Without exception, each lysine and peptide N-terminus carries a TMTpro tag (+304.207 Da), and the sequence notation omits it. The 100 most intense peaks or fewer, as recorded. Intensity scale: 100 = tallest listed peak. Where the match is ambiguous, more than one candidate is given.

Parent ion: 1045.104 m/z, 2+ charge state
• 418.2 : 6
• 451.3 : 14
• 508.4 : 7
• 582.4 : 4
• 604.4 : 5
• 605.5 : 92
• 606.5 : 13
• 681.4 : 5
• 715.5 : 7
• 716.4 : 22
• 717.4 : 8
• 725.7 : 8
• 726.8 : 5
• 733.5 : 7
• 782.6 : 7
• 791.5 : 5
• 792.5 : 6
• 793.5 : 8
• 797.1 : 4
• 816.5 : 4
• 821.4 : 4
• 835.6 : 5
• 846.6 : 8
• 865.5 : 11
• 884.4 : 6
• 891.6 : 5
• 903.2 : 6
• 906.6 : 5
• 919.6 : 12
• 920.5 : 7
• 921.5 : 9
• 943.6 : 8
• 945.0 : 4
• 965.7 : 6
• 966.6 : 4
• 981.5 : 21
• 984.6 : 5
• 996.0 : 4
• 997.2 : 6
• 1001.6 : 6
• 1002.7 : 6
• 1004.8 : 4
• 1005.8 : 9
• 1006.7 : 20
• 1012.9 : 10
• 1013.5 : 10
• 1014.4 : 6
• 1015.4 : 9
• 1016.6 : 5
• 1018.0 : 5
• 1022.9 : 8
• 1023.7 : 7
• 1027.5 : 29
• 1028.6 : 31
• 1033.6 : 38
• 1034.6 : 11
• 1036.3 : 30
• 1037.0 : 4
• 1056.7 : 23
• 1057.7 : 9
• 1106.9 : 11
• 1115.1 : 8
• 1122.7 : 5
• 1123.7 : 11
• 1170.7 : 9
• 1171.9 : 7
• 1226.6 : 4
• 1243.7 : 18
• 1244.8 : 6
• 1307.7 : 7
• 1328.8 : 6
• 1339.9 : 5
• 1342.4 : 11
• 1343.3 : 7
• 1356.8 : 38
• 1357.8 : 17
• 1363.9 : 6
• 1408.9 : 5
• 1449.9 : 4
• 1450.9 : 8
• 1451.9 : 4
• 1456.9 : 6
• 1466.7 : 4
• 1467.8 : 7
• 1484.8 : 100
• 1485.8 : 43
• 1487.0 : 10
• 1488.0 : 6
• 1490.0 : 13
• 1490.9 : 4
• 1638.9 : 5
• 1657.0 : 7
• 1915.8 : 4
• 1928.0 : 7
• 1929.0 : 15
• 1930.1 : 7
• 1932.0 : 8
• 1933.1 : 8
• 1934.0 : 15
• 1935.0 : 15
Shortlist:
* QTFTHNPLLQPGK	near certain, 99%
PTMs: only the fixed ones
Chemical formula: C83[13C]14H155N21[15N]4O25
Matched intensity: 53%
Bond coverage: 10 of 12
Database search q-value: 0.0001
Protein: Mitochondrial inner membrane protein OXA1L (OXA1L, Q15070)
Organism: Homo sapiens
Measured neutral mass: 2088.193 Da
Matched peaks: 451.3 y1, 508.4 y2, 605.5 y3, 606.5 y3 iso1, 681.4 b3, 715.5 y4-H2O, 716.4 y4-NH3, 717.4 y4-NH3 iso1, 733.5 y4, 846.6 y5, 891.6 a5, 919.6 b5, 920.5 b5 iso1, 1033.6 b6, 1034.6 b6 iso1, 1036.3 parent-H2O^2+, 1056.7 y7, 1057.7 y7 iso1, 1170.7 y8, 1171.9 y8 iso1, 1226.6 b8-NH3, 1243.7 b8, 1244.8 b8 iso1, 1307.7 y9, 1328.8 a9, 1356.8 b9, 1357.8 b9 iso1, 1408.9 y10, 1456.9 a10, 1467.8 b10-NH3, 1484.8 b10, 1485.8 b10 iso1, 1657.0 y12

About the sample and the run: Source organism: Homo sapiens. Sample details: strain: HEK293T; material: cultured cells; extract: AHA-labelled newly synthesized proteins, streptavidin enrichment. The protein sample was treated with trypsin for digestion. Fragment spectra were generated by CID and measured on Orbitrap Fusion Lumos. Fragment masses are of low resolution, good to about 0.5 m/z.